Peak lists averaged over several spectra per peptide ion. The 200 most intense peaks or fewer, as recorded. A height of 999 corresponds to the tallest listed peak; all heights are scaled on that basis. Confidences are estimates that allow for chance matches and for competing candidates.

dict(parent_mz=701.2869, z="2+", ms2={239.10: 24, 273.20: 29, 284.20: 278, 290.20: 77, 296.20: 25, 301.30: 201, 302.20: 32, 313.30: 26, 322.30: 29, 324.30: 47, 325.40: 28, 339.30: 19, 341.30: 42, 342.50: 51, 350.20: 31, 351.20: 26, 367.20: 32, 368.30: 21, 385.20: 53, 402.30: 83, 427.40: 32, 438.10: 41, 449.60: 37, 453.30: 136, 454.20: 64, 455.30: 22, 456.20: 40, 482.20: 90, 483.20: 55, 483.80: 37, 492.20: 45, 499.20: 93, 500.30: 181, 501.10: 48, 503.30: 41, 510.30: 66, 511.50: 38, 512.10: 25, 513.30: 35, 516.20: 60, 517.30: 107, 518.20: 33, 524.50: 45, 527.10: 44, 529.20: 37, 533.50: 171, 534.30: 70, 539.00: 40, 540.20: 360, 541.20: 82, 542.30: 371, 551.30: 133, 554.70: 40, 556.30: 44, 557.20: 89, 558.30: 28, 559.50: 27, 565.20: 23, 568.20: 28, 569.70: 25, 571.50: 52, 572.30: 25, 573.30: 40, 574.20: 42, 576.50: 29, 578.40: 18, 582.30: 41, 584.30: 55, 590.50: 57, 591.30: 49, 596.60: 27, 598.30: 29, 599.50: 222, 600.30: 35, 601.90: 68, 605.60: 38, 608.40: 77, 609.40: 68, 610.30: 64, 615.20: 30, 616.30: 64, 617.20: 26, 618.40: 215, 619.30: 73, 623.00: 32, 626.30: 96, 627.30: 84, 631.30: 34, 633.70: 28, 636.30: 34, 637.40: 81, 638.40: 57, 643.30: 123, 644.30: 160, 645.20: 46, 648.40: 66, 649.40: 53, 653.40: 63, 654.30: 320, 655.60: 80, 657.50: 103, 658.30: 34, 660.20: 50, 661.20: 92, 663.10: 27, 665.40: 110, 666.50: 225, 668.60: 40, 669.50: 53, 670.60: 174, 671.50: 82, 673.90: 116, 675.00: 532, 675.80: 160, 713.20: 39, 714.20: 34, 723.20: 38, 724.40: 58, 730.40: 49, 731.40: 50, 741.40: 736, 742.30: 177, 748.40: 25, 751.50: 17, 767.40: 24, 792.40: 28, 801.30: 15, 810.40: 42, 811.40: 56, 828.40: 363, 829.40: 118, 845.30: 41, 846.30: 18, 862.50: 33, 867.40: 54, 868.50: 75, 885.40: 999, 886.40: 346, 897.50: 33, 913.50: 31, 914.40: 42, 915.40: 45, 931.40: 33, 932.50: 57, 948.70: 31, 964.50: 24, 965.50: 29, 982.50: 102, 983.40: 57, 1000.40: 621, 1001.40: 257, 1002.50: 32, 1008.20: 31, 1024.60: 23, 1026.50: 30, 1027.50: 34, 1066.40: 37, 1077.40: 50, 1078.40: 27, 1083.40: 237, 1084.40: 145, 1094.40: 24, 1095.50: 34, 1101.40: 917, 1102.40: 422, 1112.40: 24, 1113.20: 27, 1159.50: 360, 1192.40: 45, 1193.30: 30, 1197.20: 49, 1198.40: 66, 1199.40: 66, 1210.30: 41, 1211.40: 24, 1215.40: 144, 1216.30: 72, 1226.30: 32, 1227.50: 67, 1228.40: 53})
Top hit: WNTDGSSNSYDR
Chance of being right: 99%
Lower-ranked matches: none
Modified residues: none
Chemical formula: C57H80N18O24
Monoisotopic mass: 1400.5593 Da
Intensity explained: 50%
Bond coverage: 11 of 11
Protein match: Hydroxamate siderophore receptor FhuE (fhuE, P16869)
Location: 281-292
Species: Escherichia coli
Stretches of unproven order: none
Interpreted peaks:
284.20 b_2-NH3
290.20 y_2
301.30 b_2
385.20 b_3-NH3
402.30 b_3
453.30 y_3
499.20 b_4-H2O
517.30 b_4
518.20 b_4 isotope
540.20 y_4
541.20 y_4 isotope
551.30 y_10++
556.30 b_5-H2O
557.20 b_5-NH3
558.30 b_5-NH3 isotope
574.20 b_5
636.30 y_5-H2O
643.30 b_6-H2O
644.30 b_6-NH3
645.20 b_6-NH3 isotope
654.30 y_5
661.20 b_6
741.40 y_6
742.30 y_6 isotope
748.40 b_7
810.40 y_7-H2O
828.40 y_7
829.40 y_7 isotope
845.30 b_8-NH3
846.30 b_8-NH3 isotope
867.40 y_8-H2O
885.40 y_8
886.40 y_8 isotope
931.40 b_9-H2O
982.50 y_9-H2O
1000.40 y_9
1001.40 y_9 isotope
1094.40 b_10-H2O
1101.40 y_10
1102.40 y_10 isotope
1112.40 b_10
1215.40 y_11
1216.30 y_11 isotope
1227.50 b_11
1228.40 b_11 isotope

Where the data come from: The sample was obtained from Escherichia coli. Frag. method: CID. MS2 resolution: low (0.5 m/z tolerance).